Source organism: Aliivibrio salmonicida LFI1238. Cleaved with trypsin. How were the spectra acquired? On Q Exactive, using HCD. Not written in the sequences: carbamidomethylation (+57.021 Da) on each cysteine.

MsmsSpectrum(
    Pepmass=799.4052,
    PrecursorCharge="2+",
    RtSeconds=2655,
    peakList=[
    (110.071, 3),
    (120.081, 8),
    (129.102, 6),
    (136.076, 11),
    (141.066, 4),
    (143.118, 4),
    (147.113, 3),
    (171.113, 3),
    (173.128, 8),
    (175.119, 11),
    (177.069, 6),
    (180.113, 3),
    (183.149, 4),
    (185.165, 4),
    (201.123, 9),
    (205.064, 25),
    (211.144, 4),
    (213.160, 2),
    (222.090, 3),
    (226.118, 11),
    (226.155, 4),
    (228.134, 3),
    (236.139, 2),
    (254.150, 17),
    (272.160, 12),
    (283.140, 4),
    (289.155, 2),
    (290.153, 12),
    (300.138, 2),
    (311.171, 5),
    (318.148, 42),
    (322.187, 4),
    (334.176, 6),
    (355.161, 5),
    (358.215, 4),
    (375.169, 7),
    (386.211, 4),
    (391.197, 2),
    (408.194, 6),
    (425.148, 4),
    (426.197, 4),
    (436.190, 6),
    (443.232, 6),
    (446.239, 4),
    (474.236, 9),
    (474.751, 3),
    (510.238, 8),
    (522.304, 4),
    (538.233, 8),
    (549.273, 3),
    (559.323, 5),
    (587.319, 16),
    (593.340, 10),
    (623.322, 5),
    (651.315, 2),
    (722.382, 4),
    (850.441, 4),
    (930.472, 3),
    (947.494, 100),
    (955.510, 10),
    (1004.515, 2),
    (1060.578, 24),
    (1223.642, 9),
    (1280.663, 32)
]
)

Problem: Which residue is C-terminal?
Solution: Arginine, i.e. R.

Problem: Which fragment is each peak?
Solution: 175.119 y1 +R; 322.187 y2 +F; 522.304 y4 +SI; 593.340 y5 +A; 722.382 y6 +E; 850.441 y7 +Q; 947.494 y8 +P; 1060.578 y9 +L; 1223.642 y10 +Y; 1280.663 y11 +G; 205.064 b2 +M(+15.99)G; 318.148 b3 +I; 375.169 b4 +G; 538.233 b5 +Y; 651.315 b6 +L; 930.472 y8-NH3; 141.066 b2-CH4SO; 254.150 b3-CH4SO; 300.138 b3-H2O; 311.171 b4-CH4SO; 474.236 b5-CH4SO; 587.319 b6-CH4SO; 177.069 a2; 290.153 a3; 510.238 a5; 623.322 a6; 143.118 internal-GI-CO; 171.113 internal-GI; 173.128 internal-SI-CO; 183.149 internal-LP-CO; 201.123 internal-SI; 211.144 internal-LP; 226.118 internal-PQ; 228.134 internal-GIG; 272.160 internal-ASI; 334.176 internal-IGY; 355.161 internal-PQE; 391.197 internal-GIGY; 426.197 internal-PQEA; 120.081 imm. F; 136.076 imm. Y

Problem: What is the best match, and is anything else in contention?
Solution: M(+15.99)GIGYLPQEASIFR
Probability: 99%
Lower-ranked matches: none

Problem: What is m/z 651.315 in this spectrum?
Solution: Assignment for m/z 651.315: b6, i.e. the first 6 residues (MGIGYL), charge 1+.

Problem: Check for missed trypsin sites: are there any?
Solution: Count: 0.

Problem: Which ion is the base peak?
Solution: The m/z 947.494 peak is y8, meaning the last 8 residues (PQEASIFR), charge 1+.

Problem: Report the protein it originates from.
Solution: Lipopolysaccharide export system ATP-binding protein LptB (VSAL_I0499, B6EMA3), residues 78 to 91.